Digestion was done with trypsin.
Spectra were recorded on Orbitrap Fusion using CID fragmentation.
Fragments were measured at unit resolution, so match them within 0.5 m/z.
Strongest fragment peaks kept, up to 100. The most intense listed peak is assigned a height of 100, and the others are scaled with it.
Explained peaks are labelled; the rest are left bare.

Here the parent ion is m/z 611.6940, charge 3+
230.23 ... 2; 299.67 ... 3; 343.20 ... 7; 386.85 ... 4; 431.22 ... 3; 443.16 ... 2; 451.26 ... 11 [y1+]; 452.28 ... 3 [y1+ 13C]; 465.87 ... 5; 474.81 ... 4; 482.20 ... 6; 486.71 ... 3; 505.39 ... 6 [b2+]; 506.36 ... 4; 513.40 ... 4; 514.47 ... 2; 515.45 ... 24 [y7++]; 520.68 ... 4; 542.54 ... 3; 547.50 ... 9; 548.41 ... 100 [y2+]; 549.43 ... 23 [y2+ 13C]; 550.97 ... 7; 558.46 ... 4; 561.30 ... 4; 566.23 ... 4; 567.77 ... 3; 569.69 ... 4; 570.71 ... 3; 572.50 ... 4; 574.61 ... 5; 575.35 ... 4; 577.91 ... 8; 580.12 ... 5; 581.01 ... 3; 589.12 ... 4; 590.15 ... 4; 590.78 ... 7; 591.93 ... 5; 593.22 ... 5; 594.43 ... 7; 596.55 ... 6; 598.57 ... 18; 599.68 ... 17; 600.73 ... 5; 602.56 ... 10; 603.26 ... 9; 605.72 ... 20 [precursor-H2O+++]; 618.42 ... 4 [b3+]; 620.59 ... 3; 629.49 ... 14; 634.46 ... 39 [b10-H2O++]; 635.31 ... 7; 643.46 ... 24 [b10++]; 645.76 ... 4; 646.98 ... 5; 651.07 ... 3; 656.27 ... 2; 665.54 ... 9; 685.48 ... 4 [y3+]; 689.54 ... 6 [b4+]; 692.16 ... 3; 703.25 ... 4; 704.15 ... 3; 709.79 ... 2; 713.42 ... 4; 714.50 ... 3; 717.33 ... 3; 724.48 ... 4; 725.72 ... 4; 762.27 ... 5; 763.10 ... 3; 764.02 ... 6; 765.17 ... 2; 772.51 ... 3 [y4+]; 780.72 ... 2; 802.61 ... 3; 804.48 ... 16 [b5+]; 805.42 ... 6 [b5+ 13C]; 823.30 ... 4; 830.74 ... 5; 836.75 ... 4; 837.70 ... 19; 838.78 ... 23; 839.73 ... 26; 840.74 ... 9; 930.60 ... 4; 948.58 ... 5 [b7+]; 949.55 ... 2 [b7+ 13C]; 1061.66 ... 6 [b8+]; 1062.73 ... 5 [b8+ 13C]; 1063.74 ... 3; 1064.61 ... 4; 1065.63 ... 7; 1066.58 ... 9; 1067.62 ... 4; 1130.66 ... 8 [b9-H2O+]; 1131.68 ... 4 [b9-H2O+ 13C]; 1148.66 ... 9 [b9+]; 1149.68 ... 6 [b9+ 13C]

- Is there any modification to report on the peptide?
  Yes, it carries a TMTpro tag on the N-terminus and a TMTpro tag on K12.

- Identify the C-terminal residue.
  K, that is, lysine.

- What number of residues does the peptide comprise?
  A total of 12 residues.

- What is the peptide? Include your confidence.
  (tmtpro)-TVIADGSLSHPK(tmtpro)
Confidence in the match: 99%